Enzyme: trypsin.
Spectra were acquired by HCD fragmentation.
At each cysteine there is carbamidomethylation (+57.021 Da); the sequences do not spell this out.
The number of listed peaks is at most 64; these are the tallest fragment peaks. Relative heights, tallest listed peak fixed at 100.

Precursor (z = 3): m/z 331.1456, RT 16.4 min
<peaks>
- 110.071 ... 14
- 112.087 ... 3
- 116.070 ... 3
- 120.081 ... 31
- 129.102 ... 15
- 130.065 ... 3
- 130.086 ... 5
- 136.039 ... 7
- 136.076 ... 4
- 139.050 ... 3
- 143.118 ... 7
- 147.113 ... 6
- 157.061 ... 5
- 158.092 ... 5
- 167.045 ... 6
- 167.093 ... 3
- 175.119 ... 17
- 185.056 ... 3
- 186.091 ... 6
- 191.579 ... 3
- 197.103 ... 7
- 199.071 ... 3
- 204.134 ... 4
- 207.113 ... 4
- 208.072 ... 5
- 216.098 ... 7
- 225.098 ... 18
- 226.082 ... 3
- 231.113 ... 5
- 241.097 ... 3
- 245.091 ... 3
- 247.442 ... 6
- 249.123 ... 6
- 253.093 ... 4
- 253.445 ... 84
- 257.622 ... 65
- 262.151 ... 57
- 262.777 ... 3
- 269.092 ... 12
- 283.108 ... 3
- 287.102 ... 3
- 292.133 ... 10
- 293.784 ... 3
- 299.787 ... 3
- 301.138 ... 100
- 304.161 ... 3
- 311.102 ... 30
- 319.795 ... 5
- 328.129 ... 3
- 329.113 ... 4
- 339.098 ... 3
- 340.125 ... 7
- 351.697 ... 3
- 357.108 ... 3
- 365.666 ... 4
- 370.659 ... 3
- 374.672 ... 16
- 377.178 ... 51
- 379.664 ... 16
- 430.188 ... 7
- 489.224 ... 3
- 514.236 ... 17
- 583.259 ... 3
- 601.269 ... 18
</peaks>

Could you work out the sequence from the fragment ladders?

Precursor m/z 331.1456, charge 3+, neutral mass 990.415 Da.

y ladder, read from the C-terminal end, beginning with water plus a proton (19.018):
y1 175.119: +156.101 = R
y2 262.151: +87.032 = S
y3 377.178: +115.027 = D
y4 514.236: +137.058 = H
y5 601.269: +87.033 = S
What remains between the final y ion and the whole peptide (MH+)? 390.15 = an open gap

Reading, N- to C-terminus: {390.15}SHDSR (unresolved stretches are given as masses).

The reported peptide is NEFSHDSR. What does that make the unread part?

NEF accounts for the 390.15 gap (calc. 390.154).
Whole peptide: calculated 990.416 Da, measured 990.415.

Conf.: very high, 99%
Matched peaks: {"y1 +R": 175.119, "y2 +S": 262.151, "y3 +D": 377.178, "y4 +H": 514.236, "y4++": 257.622, "y5 +S": 601.269, "y5++": 301.138, "y6++ +F": 374.672, "y1-NH3": 158.092, "y5-H2O": 583.259, "y5-H2O++": 292.133, "y6-H2O++": 365.666, "y7-H2O++": 430.188, "b2-H2O": 226.082, "a2": 216.098, "internal SH-CO": 197.103, "internal SH": 225.098, "internal HD": 253.093, "internal SHD": 340.125, "immonium H": 110.071, "immonium R-NH3": 112.087, "immonium F": 120.081}